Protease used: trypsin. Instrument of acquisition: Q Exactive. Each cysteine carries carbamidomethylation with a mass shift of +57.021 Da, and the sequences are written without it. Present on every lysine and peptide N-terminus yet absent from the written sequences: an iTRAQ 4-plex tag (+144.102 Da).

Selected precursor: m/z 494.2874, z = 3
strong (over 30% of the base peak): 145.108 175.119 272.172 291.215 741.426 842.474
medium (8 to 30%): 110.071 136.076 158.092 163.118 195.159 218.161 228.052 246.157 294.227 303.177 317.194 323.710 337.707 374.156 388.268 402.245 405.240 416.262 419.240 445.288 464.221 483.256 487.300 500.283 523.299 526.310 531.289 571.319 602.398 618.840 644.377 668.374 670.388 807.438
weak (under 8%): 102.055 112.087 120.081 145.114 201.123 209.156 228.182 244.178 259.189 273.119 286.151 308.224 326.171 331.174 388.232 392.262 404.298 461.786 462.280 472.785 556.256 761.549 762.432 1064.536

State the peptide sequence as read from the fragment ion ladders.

The neutral mass is 1479.840 Da for the 3+ precursor at m/z 494.2874.

The y series is read from the C-terminus and starts from water plus a proton (19.018):
y1 175.119: +156.101 = R
y2 303.177: +128.058 = Q
y3 402.245: +99.068 = V
y4 531.289: +129.044 = E
y5 644.377: +113.088 = L/I
y6 807.438: +163.061 = Y
y8 1064.536: +257.098 = a gap consistent with A + W, or C(+57.02) + P, or E + Q
Last y ion to MH+: 416.31 = K(+144.10) with the terminal +144.10

From these steps alone: K{257.098}YLEVQR. I and L are not distinguished.

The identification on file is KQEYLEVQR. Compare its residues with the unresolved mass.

- QE: calculated 257.101, observed 257.098
Calculated mass 1479.829 Da; observed 1479.840 Da.

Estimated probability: 0.90
Identified fragments:
* 175.119 = y(1)
* 145.108 = tag ion
* 337.707 = b(3)^2
* 136.076 = immonium Y
* 303.177 = y(2)
* 402.245 = y(3)
* 531.289 = y(4)
* 419.240 = b(4)^2
* 158.092 = y(1)-NH3
* 644.377 = y(5)
* 807.438 = y(6)
* 209.156 = b(1)^2
* 112.087 = immonium R-NH3
* 286.151 = y(2)-NH3
* 1064.536 = y(8)
* 102.055 = immonium E